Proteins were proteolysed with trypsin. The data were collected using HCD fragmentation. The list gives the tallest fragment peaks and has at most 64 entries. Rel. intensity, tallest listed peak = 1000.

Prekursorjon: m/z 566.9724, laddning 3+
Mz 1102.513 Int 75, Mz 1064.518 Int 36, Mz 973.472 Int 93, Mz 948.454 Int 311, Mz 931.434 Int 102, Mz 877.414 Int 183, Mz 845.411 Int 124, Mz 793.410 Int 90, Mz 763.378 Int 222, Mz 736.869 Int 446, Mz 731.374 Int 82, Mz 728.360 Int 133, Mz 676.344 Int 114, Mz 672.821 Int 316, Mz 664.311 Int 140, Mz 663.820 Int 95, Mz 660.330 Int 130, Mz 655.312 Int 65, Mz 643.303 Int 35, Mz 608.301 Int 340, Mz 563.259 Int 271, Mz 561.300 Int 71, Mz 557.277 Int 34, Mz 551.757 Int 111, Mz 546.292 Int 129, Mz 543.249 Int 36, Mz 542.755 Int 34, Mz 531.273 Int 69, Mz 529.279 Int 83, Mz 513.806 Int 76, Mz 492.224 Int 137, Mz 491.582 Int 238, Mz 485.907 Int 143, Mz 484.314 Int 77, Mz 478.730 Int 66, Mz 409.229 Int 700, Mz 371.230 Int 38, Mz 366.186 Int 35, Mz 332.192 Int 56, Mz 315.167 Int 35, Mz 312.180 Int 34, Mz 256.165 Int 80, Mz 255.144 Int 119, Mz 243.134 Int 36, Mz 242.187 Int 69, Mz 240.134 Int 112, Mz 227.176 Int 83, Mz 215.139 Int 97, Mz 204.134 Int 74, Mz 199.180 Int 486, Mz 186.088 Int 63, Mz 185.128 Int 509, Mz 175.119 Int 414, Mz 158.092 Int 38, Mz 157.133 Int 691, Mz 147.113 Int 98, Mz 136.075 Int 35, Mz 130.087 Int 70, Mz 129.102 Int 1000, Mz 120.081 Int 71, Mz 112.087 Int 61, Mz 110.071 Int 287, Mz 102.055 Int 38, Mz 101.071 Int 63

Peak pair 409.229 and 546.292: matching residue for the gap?
The separation is 137.063, consistent with histidine (H) at residue mass 137.059.

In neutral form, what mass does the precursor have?
1697.895 Da; that is (m/z − 1.00728) times 3.

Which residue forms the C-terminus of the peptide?
The residue is arginine (R).

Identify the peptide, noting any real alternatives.
LLKELEQNANHPHR
Confidence in the match: firm, 99%
Runners-up: none

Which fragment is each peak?
175.12 is y1, 312.18 is y2, 409.23 is y3, 546.29 is y4, 660.33 is y5, 731.37 is y6, 366.19 is y6²⁺, 845.41 is y7, 973.47 is y8, 1102.51 is y9, 551.76 is y9²⁺, 608.30 is y10²⁺, 672.82 is y11²⁺, 736.87 is y12²⁺, 491.58 is y12³⁺, 793.41 is y13²⁺, 529.28 is y13³⁺, 227.18 is b2, 484.31 is b4, 158.09 is y1-NH3, 643.30 is y5-NH3, 478.73 is y8-NH3²⁺, 542.76 is y9-H2O²⁺, 543.25 is y9-NH3²⁺, 663.82 is y11-H2O²⁺, 664.31 is y11-NH3²⁺, 728.36 is y12-NH3²⁺, 199.18 is a2, 561.30 is parent-NH3³⁺, 186.09 is int. NA, 215.14 is int. EL-CO, 242.19 is int. LK, 243.13 is int. EL, 371.23 is int. LKE, 101.07 is immonium Q, 102.06 is immonium E, 110.07 is immonium H, 112.09 is immonium R-NH3